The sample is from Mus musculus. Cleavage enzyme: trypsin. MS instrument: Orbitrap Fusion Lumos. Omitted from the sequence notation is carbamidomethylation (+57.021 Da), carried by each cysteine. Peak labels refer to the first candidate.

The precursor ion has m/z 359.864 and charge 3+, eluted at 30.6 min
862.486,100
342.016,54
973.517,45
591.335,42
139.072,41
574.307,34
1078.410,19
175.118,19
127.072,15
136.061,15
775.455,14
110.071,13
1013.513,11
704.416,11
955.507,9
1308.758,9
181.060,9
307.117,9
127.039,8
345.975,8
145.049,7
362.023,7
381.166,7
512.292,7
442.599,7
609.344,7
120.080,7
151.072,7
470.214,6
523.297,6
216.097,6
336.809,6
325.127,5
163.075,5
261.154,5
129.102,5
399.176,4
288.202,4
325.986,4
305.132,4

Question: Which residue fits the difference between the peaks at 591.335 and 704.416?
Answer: That is a gap of 113.081, so it matches leucine or isoleucine (L/I) (residue mass 113.084).

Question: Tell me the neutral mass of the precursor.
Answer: Taking the proton mass 1.00728 off the m/z and then multiplying by 3 gives 1076.570 Da.

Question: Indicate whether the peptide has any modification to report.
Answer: No, none.

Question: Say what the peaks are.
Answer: 175.118 (y1), 216.097 (b2), 574.307 (y4-NH3), 591.335 (y4), 704.416 (y5), 775.455 (y6), 862.486 (y7), 973.517 (y8-NH3)

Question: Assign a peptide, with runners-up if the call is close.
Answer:
1) SQSALPYRR | near certain

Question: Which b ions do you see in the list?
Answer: b2.

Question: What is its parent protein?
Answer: Small ribosomal subunit protein uS15 (Rps13, P62301), residues 12 to 20.

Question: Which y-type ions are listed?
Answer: y1, y4, y5, y6 and y7.